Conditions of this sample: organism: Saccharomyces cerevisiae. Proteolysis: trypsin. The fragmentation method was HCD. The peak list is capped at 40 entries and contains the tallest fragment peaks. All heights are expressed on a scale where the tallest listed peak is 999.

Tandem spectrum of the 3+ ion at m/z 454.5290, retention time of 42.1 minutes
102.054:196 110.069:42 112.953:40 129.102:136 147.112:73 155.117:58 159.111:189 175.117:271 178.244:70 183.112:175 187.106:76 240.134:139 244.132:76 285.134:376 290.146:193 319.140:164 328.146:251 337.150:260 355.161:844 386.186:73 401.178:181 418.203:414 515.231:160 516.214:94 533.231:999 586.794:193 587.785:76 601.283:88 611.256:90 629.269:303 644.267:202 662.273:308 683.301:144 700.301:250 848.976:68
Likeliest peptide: FHTENAEDQDR
Match probability: 99%
Formula: C55H80N18O23
Monoisotopic mass: 1360.5644 Da
Mass error: +0.6 ppm
Backbone bonds with an ion: 9 of 10
Measured neutral mass: 1360.565 Da
Stretches of unproven order: F1-H2
Annotated peaks:
102.054 196 immonium E
110.069 42 immonium H
112.953 40 unknown
129.102 136 unknown
147.112 73 unknown
155.117 58 unknown
159.111 189 unknown
175.117 271 y1
178.244 70 unknown
183.112 175 unknown
187.106 76 unknown
240.134 139 unknown
244.132 76 unknown
285.134 376 b2
290.146 193 y2
319.140 164 unknown
328.146 251 unknown
337.150 260 unknown
355.161 844 unknown
386.186 73 b3
401.178 181 y3-NH3
418.203 414 y3
515.231 160 b4
516.214 94 y4-NH3
533.231 999 y4
586.794 193 unknown
587.785 76 unknown
601.283 88 unknown
611.256 90 b5-H2O
629.269 303 b5
644.267 202 y5-H2O
662.273 308 y5
683.301 144 unknown
700.301 250 b6
848.976 68 unknown